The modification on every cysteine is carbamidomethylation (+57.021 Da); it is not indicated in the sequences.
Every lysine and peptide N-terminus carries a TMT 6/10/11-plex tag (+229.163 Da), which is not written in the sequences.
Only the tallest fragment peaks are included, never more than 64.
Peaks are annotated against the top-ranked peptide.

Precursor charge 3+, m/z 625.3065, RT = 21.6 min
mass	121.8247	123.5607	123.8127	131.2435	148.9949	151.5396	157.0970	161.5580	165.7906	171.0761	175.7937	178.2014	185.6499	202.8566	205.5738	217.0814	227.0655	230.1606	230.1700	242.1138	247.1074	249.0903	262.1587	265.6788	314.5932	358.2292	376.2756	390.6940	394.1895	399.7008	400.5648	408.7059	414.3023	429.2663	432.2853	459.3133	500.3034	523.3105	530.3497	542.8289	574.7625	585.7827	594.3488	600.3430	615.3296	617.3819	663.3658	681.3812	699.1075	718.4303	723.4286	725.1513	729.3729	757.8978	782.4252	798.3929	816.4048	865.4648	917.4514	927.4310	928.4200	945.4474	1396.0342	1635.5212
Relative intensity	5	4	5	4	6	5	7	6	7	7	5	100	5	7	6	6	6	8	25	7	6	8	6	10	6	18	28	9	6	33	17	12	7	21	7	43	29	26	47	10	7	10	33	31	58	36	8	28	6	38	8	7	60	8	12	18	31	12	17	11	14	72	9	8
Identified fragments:
mz,ion
376.2756,y1
523.3105,y2
262.1587,y2^2
594.3488,y3
681.3812,y4
782.4252,y5
358.2292,b1
429.2663,b2
500.3034,b3
615.3296,b4
729.3729,b5
816.4048,b6
945.4474,b7
459.3133,y2-CH4SO
230.1606,y2-CH4SO^2
530.3497,y3-CH4SO
617.3819,y4-CH4SO
663.3658,y4-H2O
718.4303,y5-CH4SO
865.4648,y6-CH4SO
798.3929,b6-H2O
927.4310,b7-H2O
928.4200,b7-NH3
917.4514,a7
217.0814,int SE
249.0903,int M[+15.9949]T
230.1700,whole tag
Suggested sequence: QAADNSEM[+15.9949]TSAM[+15.9949]K
P(correct): 0.99
Modifications: oxidation on M8 and oxidation on M12
Cleavages seen: 12 of 12
Measured neutral mass: 1872.898 Da

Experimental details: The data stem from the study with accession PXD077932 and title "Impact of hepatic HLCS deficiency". The sample was prepared from Mus musculus. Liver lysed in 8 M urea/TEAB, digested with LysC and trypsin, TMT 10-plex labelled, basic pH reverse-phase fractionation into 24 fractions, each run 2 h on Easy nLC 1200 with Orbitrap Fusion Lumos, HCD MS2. Recorded for this sample: run type: fraction series; material: liver; genotype: Hlcs floxed; time: 24 h fasted; tmt mix: eGFP-injected control and iCre-injected Hlcs liver knockout; fraction: 12. Digest: trypsin. Fragmentation was carried out by HCD, with Orbitrap Fusion Lumos as the instrument.